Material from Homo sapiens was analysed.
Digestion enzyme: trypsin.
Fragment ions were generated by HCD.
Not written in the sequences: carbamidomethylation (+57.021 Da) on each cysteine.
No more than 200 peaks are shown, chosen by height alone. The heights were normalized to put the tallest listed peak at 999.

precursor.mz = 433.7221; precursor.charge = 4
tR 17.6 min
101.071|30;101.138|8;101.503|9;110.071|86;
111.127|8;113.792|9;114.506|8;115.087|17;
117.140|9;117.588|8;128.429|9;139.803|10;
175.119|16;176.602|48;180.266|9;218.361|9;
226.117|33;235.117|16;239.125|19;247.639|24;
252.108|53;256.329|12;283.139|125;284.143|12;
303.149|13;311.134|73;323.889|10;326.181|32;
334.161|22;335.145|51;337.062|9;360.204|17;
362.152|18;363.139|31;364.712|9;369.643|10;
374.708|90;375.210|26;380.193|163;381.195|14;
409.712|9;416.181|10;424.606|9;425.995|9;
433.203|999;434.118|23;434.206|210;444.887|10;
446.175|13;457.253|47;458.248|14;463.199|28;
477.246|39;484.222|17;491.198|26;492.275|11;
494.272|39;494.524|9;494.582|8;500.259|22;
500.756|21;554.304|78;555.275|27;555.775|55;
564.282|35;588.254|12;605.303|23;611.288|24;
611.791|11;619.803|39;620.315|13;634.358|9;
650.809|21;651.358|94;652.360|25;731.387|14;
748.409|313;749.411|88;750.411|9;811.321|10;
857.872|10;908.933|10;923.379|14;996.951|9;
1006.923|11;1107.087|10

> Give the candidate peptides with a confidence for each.
1. PQGPPQQGGHPPPPQGR | very strong, 99%

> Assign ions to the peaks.
175.119 [y1] | 360.204 [y3] | 457.253 [y4] | 554.304 [y5] | 651.358 [y6] | 326.181 [y6++] | 748.409 [y7] | 374.708 [y7++] | 500.259 [y10++] | 564.282 [y11++] | 226.117 [b2] | 283.139 [b3] | 380.193 [b4] | 477.246 [b5] | 605.303 [b6] | 731.387 [y7-NH3] | 555.775 [y11-NH3++] | 619.803 [y12-NH3++] | 484.222 [b10-NH3++] | 235.117 [internal HP] | 252.108 [internal GGH] | 101.071 [immonium Q] | 110.071 [immonium H] | 284.143 [b3 isotope] | 375.210 [y7++ isotope] | 381.195 [b4 isotope] | 500.756 [y10++ isotope] | 652.360 [y6 isotope] | 749.411 [y7 isotope] | 750.411 [y7 2nd isotope]